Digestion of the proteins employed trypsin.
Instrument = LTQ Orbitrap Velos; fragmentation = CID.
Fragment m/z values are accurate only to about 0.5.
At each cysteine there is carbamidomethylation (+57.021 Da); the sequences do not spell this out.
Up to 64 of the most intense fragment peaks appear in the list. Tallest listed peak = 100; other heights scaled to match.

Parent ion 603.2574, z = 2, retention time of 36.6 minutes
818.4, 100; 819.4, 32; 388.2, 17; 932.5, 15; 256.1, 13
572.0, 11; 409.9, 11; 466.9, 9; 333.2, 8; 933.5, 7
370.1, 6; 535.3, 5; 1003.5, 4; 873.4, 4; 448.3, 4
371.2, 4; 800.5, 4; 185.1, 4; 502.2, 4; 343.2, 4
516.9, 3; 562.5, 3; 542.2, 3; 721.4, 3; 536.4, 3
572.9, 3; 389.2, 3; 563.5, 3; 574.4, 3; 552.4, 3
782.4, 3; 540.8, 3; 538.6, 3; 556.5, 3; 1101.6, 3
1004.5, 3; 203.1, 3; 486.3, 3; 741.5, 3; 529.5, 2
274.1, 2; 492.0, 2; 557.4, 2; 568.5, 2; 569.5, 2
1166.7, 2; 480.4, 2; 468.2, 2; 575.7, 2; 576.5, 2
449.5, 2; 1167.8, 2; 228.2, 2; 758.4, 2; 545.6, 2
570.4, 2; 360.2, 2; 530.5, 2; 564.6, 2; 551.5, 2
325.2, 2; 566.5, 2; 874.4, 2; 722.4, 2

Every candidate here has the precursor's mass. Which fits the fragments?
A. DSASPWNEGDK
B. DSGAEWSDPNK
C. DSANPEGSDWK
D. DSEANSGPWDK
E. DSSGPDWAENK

C; DSANPEGSDWK. Matched b and y fragment ions: 10 for A, 4 for B, 16 for C, 8 for D and 4 for E.

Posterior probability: 0.99
Interpreted peaks:
m/z 185.1: b2-H2O+
m/z 203.1: b2+
m/z 256.1: b3-H2O+
m/z 274.1: b3+
m/z 333.2: y2+
m/z 370.1: b4-H2O+
m/z 388.2: b4+
m/z 389.2: b4+ iso1
m/z 409.9: y7++
m/z 448.3: y3+
m/z 466.9: y8++
m/z 468.2: b5-NH3+
m/z 535.3: y4+
m/z 574.4: y5-H2O+
m/z 721.4: y6+
m/z 722.4: y6+ iso1
m/z 758.4: b8+
m/z 800.5: y7-H2O+
m/z 818.4: y7+
m/z 819.4: y7+ iso1
m/z 873.4: b9+
m/z 874.4: b9+ iso1
m/z 932.5: y8+
m/z 933.5: y8+ iso1
m/z 1003.5: y9+
m/z 1004.5: y9+ iso1